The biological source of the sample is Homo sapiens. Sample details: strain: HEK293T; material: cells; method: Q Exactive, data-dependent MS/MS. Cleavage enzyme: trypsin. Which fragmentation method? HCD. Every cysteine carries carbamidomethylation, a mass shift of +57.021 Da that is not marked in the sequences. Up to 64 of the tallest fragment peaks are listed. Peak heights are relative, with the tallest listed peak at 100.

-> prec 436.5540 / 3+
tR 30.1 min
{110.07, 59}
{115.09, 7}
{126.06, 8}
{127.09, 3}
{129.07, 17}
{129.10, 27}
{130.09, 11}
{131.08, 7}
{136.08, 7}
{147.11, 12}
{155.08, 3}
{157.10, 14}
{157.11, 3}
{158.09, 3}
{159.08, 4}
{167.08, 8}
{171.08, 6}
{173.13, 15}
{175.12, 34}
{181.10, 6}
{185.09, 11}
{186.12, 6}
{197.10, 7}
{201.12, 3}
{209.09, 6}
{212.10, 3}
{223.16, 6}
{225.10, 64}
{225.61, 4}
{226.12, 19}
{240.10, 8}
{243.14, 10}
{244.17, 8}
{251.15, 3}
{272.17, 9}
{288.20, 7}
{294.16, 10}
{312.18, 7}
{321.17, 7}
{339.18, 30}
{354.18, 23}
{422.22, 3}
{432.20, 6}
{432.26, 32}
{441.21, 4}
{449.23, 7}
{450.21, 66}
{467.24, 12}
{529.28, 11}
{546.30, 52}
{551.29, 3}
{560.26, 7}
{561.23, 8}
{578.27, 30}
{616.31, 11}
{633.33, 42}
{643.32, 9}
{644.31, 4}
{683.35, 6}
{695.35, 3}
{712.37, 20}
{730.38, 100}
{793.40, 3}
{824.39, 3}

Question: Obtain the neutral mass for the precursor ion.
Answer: The neutral mass is 1306.640 Da, from (m/z − 1.00728) × 3.

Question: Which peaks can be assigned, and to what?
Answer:
175.12	y1
288.20	y2
432.26	y4
546.30	y5
633.33	y6
730.38	y7
225.10	b2
450.21	b4
225.61	b4++
578.27	b5
157.11	y1-H2O
158.09	y1-NH3
529.28	y5-NH3
616.31	y6-NH3
712.37	y7-H2O
432.20	b4-H2O
560.26	b5-H2O
197.10	a2
294.16	a3
422.22	a4
157.10	int. SP-CO
167.08	int. SP-H2O
173.13	int. SL-CO
185.09	int. SP
201.12	int. SL
226.12	int. PQ
354.18	int. PQQ
441.21	int. SPQQ
110.07	immonium H

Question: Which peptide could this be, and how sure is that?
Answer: HSPQQPSNGSLR, very strong

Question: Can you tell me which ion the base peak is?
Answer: The ion y7 gives the peak at m/z 730.38; it corresponds to the last 7 residues (PSNGSLR), charge 1+.

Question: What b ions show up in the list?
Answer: b2, b4 and b5.